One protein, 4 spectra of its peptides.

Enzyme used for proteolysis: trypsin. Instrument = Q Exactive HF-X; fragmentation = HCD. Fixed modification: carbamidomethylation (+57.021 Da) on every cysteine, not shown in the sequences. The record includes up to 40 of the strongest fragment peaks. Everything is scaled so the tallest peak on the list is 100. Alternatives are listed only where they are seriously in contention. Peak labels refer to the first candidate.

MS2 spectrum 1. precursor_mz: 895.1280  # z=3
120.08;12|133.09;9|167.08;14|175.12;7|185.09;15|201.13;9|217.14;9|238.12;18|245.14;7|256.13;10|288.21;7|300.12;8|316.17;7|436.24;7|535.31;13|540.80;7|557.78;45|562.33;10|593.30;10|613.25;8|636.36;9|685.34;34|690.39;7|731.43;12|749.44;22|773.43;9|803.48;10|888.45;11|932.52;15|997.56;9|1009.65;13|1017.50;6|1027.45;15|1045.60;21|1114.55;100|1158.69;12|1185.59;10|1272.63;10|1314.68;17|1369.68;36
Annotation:
120.08	F immonium
167.08	internal-PS-H2O
175.12	y1
185.09	internal-PS
201.13	internal-VT
238.12	internal-PSA-H2O
256.13	internal-PSA
288.21	y2
300.12	internal-DPS
436.24	b4
535.31	b5
540.80	b10-H2O++
557.78	y9++
593.30	y10++
636.36	b6
685.34	y12++
731.43	b7-H2O
749.44	b7
773.43	y6
888.45	y7
997.56	b9
1017.50	y8
1114.55	y9
1185.59	y10
1272.63	y11
1314.68	b12
1369.68	y12
Candidate peptides: {"LGHQVTIFTTTDPSAPEDEENIIR": "99%"}
Further peaks fit a co-eluting peptide: EMQNQLLELQSTVQK (2+, m/z 894.97): y5 562.33, y6 690.39, y7 803.48, y8 932.52, y9 1045.60, y10 1158.69

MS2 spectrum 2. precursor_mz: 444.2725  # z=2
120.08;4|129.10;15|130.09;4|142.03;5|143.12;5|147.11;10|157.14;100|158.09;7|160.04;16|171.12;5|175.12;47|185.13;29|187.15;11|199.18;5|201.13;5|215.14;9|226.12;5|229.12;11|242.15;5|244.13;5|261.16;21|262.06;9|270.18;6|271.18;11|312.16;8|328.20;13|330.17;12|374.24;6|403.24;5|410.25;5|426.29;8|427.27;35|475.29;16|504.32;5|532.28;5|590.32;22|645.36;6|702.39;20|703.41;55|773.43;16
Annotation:
129.10	y1-H2O
130.09	y1-NH3
147.11	y1
157.14	a2
185.13	b2
187.15	internal-TL-CO
201.13	internal-ID-CO
215.14	internal-TL
229.12	internal-ID
244.13	y2-NH3
261.16	y2
312.16	internal-IDT-H2O
330.17	internal-IDT
374.24	y3
475.29	y4
590.32	y5
703.41	y6
Candidate peptides: {"AIIDTLNK": "90%"}

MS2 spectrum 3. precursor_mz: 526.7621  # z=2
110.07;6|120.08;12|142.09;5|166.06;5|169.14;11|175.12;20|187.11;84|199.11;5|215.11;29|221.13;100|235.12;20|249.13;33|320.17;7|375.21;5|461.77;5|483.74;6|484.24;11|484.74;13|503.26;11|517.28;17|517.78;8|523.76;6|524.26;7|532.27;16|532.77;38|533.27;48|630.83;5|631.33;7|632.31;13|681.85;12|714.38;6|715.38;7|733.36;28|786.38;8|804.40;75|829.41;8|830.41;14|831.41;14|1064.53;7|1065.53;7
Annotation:
120.08	F immonium
175.12	y1
221.13	a2
249.13	b2
320.17	b3
375.21	y3
503.26	y4
632.31	y5
733.36	y6
786.38	y7-H2O
804.40	y7
Candidate peptides: {"TFATEQAER": "99%"}

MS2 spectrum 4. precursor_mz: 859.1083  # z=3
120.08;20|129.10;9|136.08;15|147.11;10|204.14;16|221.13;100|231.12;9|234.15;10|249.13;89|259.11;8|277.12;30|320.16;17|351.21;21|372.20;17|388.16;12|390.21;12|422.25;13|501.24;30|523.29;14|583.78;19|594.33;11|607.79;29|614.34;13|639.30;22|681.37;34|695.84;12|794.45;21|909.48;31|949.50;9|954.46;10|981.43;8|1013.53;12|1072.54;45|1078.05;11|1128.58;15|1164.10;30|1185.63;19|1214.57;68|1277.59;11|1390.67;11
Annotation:
120.08	F immonium
129.10	y1-H2O
136.08	Y immonium
147.11	y1
204.14	y2
221.13	a2
231.12	b2-H2O
249.13	b2
320.16	b3
351.21	y3
422.25	y4
523.29	y5
594.33	y6
639.30	b11++
681.37	y7
695.84	b12++
794.45	y8
909.48	y9
949.50	y17++
1013.53	y18++
1072.54	y10
1078.05	y19++
1128.58	y20++
1164.10	y21++
1185.63	y11
1277.59	b11
1390.67	b12
Candidate peptides: {"TFATEQAERDQLLYDISATAFGK": "99%"}

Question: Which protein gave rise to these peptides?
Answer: 1,2-diacylglycerol 3-glucosyltransferase (CKN69_08015, A0A7Z8CY99, Carnobacterium divergens).

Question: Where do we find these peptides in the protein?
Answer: LGHQVTIFTTTDPSAPEDEENIIR (31-54), AIIDTLNK (334-341), TFATEQAER (342-350), TFATEQAERDQLLYDISATAFGK (342-364).

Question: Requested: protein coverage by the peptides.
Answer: 55 of 389 residues; coverage 14%.